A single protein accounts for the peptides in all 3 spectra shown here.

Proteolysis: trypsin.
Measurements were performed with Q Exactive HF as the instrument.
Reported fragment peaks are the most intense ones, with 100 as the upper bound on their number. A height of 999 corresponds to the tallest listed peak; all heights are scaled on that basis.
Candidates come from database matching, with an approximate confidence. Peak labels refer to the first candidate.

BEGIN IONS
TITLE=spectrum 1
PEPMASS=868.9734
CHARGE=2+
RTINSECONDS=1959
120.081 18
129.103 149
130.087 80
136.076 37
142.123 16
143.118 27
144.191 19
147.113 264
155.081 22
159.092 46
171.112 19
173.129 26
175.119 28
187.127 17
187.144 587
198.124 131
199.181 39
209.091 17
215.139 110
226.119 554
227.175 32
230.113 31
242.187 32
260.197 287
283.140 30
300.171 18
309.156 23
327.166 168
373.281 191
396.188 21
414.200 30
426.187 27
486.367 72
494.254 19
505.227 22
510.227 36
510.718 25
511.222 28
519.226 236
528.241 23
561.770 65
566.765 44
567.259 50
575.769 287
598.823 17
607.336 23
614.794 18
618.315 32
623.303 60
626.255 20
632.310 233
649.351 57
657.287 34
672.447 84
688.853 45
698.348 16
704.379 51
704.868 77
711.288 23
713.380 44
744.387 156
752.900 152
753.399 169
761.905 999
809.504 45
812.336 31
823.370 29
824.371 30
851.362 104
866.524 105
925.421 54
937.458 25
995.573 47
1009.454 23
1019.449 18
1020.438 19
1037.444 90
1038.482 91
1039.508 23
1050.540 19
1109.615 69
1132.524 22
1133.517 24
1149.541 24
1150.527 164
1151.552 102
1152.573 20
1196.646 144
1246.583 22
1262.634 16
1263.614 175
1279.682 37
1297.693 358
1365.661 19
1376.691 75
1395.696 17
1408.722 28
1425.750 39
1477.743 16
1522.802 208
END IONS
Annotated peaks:
761.905  y(13)++
187.144  a(2)
226.119  int. PQ
1297.693  y(11)
260.197  y(2)
147.113  y(1)
1522.802  y(13)
373.281  y(3)
753.399  y(13)-NH3++
327.166  int. PQT
752.900  y(13)-H2O++
129.103  y(1)-H2O
1196.646  y(10)
198.124  int. PQ-CO
215.139  b(2)
866.524  y(7)
672.447  y(5)
130.087  y(1)-NH3
704.868  y(12)-NH3++
486.367  y(4)
1109.615  y(9)
649.351  y(11)++
704.379  y(12)-H2O++
995.573  y(8)
159.092  imm. W
809.504  y(6)
713.380  y(12)++
1425.750  y(12)
199.181  int. II-CO
1279.682  y(11)-H2O
657.287  int. PQTSNE
227.175  int. II
242.187  y(2)-H2O
230.113  int. QT
414.200  int. PQTS
1408.722  y(12)-NH3
309.156  int. PQT-H2O
528.241  int. PQTSN
494.254  int. GHWI
300.171  int. WI
598.823  y(10)++
1477.743  b(13)
Match: TIPQTSNEGHWIIIK
Reliability: almost certain, 99%
Could also be: none in contention

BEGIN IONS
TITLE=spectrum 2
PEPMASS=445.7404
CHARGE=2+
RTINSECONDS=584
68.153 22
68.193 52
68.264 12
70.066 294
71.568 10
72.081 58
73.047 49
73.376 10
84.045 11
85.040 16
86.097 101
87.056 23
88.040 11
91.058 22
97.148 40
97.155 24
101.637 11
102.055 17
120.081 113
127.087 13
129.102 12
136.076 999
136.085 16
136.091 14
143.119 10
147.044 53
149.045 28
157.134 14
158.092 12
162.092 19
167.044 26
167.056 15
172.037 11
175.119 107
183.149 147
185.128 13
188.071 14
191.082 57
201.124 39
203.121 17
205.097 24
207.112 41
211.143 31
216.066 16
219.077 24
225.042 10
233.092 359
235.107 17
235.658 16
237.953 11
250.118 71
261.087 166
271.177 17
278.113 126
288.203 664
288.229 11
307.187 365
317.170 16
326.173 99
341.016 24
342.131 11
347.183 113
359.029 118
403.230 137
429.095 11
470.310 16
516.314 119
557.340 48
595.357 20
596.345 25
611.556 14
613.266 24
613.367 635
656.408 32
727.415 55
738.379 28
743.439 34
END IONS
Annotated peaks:
136.076  imm. Y
288.203  y(2)
613.367  y(5)
307.187  y(5)++
70.066  imm. P
261.087  b(2)-NH3
183.149  int. PI-CO
403.230  y(3)
278.113  b(2)
516.314  y(4)
175.119  y(1)
86.097  imm. L/I
326.173  int. PID
250.118  a(2)
727.415  y(6)
211.143  int. PI
596.345  y(5)-NH3
87.056  imm. N
595.357  y(5)-H2O
271.177  y(2)-NH3
158.092  y(1)-NH3
88.040  imm. D
Match: YNPIDLR
Reliability: almost certain, 99%
Could also be: none in contention

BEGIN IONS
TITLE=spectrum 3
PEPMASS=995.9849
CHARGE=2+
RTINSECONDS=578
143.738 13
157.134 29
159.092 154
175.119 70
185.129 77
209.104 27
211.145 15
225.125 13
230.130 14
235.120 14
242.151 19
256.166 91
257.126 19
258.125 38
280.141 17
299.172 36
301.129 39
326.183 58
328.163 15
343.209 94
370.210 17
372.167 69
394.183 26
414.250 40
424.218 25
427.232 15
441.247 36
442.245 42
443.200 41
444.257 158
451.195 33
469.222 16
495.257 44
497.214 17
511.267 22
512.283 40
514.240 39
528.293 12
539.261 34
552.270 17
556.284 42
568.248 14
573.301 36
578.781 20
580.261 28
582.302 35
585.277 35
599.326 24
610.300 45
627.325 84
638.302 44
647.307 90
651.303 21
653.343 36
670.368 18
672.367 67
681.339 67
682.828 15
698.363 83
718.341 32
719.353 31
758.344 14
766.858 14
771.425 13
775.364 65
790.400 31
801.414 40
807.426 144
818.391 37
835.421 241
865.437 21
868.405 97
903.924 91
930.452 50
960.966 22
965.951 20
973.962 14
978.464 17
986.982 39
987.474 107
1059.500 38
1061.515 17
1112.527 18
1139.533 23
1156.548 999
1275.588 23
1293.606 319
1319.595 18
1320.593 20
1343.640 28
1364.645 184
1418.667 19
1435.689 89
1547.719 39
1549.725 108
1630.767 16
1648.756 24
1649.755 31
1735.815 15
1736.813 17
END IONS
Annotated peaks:
1156.548  y(10)
1293.606  y(11)
835.421  b(8)
1364.645  y(12)
444.257  y(4)
159.092  imm. W
807.426  a(8)
1549.725  y(14)
987.474  precursor-NH3++
868.405  y(15)++
343.209  y(3)
256.166  b(3)
903.924  y(16)++
647.307  y(11)++
1435.689  y(13)
627.325  b(6)
698.363  b(7)
185.129  b(2)
175.119  y(1)
372.167  int. AWN
672.367  y(6)
681.339  b(7)-NH3
775.364  y(14)++
326.183  y(3)-NH3
930.452  y(8)
610.300  b(6)-NH3
638.302  y(11)-H2O++
442.245  b(4)
556.284  b(5)
801.414  y(7)
414.250  a(4)
301.129  int. WN
1547.719  b(14)
986.982  precursor-H2O++
1059.500  y(9)
258.125  int. AW
818.391  b(8)-NH3
573.301  y(5)
539.261  b(5)-NH3
718.341  y(13)++
1649.755  b(15) M+1
157.134  a(2)
209.104  int. AH
394.183  int. NAAH
599.326  a(6)
1648.756  b(15)
1275.588  y(11)-H2O
651.303  b(12)-H2O++
578.781  y(10)++
1320.593  b(12) M+1
1418.667  b(13)
257.126  int. NAA
1319.595  b(12)
670.368  a(7)
1736.813  y(15) M+1
280.141  int. AAH
1061.515  b(10)
1735.815  y(15)
427.232  y(4)-NH3
682.828  y(12)++
766.858  y(14)-NH3++
230.130  int. AW-CO
235.120  int. HP
528.293  a(5)
Match: ALAWNAAHPEEEVETPAR
Reliability: almost certain, 99%
Could also be: none in contention

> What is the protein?
Endocuticle structural glycoprotein Abd-1 (Abd-1, A0A222NTA5, Locusta migratoria).

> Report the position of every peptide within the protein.
YNPIDLR (31-37), TIPQTSNEGHWIIIK (74-88), ALAWNAAHPEEEVETPAR (174-191).

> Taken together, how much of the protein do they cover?
Coverage: 40 of 193 residues, 21%.